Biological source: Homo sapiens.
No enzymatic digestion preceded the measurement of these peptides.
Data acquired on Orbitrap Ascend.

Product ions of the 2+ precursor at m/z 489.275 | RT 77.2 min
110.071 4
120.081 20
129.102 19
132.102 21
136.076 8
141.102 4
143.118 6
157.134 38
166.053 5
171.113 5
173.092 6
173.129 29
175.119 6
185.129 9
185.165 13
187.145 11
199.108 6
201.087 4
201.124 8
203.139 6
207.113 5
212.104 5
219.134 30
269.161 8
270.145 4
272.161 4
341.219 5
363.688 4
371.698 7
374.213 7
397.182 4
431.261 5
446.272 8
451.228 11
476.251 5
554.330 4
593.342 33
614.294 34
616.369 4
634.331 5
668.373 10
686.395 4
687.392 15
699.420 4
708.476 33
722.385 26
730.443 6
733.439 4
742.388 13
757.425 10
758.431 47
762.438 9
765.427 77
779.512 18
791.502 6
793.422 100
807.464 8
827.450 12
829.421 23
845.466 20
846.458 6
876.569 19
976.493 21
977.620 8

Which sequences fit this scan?
AIAEFARSL (prob. 99%)

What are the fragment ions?
120.08 = imm(F) | 132.10 = y1 | 157.13 = a2 | 185.13 = b2 | 201.12 = y2-H2O | 219.13 = y2 | 371.70 = b7-NH3 2+ | 446.27 = y4 | 593.34 = y5 | 722.39 = y6 | 742.39 = b7-NH3 | 793.42 = y7 | 829.42 = b8-NH3
Likely also present: TPAPRPLLL/2 at m/z 489.31, with 199.11 = b2 | 270.15 = b3 | 708.48 = y6 | 733.44 = b7 | 779.51 = y7 | 876.57 = y8